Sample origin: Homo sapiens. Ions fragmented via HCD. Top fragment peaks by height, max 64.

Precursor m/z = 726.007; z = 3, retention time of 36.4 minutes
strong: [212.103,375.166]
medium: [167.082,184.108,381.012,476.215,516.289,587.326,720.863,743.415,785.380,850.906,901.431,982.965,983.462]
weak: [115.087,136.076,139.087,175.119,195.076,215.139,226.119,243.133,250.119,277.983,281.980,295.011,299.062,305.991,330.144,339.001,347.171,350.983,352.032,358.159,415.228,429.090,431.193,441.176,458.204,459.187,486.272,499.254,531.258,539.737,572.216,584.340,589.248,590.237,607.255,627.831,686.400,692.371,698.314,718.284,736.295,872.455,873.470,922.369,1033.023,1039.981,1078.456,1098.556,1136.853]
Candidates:
* PNYTMEGERPEEGVAGGLNR (prob. 99%)
Chemical formula: C90H142N28O33S
Monoisotopic mass: 2175.0015 Da
Explained intensity: 76%
Protein match: Ribosome quality control complex subunit TCF25 (TCF25, Q9BQ70)
Protein positions: 619-638
Neutral mass: 2174.999 Da
Peak assignments: 136.076 (Y immonium); 175.119 (y1); 184.108 (a2); 195.076 (b2-NH3); 212.103 (b2); 347.171 (a3); 375.166 (b3); 458.204 (b4-H2O); 459.187 (b4-NH3); 476.215 (b4); 516.289 (y5); 539.737 (b9++); 587.326 (y6); 589.248 (b5-H2O); 607.255 (b5); 627.831 (y12++); 686.400 (y7); 718.284 (b6-H2O); 720.863 (y14++); 736.295 (b6); 743.415 (y8); 785.380 (y15++); 850.906 (y16++); 872.455 (y9); 901.431 (y17++); 922.369 (b8); 982.965 (y18++); 983.462 (y18++ isotope); 1039.981 (y19++); 1078.456 (b9); 1098.556 (y11)